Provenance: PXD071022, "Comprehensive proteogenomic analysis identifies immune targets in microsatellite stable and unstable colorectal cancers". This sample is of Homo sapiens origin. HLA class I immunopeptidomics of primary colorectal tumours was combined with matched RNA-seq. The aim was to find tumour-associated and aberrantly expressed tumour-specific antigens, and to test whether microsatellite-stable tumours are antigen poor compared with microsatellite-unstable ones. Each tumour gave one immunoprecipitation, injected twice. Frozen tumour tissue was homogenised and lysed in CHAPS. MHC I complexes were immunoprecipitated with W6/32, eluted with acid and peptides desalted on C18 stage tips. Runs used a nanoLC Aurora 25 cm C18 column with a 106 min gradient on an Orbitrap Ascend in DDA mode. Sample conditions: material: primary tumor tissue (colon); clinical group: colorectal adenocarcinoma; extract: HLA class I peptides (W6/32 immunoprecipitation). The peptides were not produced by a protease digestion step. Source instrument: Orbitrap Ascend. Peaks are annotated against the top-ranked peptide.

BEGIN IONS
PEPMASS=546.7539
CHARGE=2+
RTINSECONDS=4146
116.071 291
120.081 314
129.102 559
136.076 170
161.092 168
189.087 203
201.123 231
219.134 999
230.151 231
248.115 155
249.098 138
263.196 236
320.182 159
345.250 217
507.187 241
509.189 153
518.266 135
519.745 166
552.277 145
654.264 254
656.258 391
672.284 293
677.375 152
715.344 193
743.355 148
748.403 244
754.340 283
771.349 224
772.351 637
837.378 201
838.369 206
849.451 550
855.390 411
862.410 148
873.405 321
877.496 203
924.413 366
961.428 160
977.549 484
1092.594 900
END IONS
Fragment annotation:
656.258	b5
120.081	immonium F
715.344	y5
136.076	immonium Y
862.410	y6
552.277	y4
Possible sequences:
* ETFYDVYR (90%)
Modified residues: none; Elemental formula: C51H69N11O16; Precursor error: +0.8 ppm; Matched intensity: 12%; Protein's organism: Homo sapiens